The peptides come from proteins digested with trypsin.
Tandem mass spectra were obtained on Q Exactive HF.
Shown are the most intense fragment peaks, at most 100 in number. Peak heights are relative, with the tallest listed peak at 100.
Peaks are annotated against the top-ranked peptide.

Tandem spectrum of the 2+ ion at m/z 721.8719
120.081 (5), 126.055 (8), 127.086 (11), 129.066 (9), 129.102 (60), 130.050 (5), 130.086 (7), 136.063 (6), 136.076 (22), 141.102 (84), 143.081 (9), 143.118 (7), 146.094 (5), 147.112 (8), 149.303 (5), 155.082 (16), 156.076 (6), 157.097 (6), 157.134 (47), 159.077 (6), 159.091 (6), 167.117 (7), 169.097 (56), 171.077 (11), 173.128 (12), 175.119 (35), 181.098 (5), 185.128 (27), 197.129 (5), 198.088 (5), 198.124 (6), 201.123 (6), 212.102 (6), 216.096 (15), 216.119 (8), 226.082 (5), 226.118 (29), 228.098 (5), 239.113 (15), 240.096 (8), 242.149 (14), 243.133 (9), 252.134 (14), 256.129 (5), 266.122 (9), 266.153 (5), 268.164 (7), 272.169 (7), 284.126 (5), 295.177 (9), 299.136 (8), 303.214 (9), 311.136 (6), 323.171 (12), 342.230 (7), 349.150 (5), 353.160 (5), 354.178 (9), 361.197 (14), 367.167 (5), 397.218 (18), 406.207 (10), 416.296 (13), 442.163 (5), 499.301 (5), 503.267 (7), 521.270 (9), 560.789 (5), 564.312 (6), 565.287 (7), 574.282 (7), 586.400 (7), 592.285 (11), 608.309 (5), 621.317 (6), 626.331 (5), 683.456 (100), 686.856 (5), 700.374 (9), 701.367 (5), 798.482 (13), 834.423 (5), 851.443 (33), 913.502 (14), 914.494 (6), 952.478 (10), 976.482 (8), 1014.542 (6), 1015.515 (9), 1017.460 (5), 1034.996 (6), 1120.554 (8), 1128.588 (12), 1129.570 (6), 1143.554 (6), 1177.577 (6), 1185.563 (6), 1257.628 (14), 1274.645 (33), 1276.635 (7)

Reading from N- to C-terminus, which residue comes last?
Leucine or isoleucine, written L/I.

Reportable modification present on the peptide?
None.

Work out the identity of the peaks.
141.10	a2
169.10	b2
226.12	int(GPA)
242.15	y2-H2O
243.13	y2-NH3
252.13	int(PPG)
266.15	b3
295.18	a4
323.17	b4
354.18	int(PQQ)
397.22	y3
503.27	y9-H2O 2+
521.27	int(PPGPAT)
560.79	y10 2+
592.29	b12 2+
608.31	y5-H2O
626.33	y5
834.42	y7-NH3
851.44	y7
952.48	y8
1120.55	y10
1177.58	y11
1257.63	y12-NH3
1274.65	y12

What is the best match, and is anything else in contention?
APPGPATPQQTHQL
Confidence: firm, 99%
Alternative assignments: none

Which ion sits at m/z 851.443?
m/z 851.443 is identified as y7, representing the last 7 residues (PQQTHQL), charge 1+.

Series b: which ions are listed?
b2, b3, b4 and b12.

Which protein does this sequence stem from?
Proteinral transcription repressor (ABL_04032, A0A100IH67, Aspergillus niger), residues 190 to 203 (not unique: other genes encoding it, 4).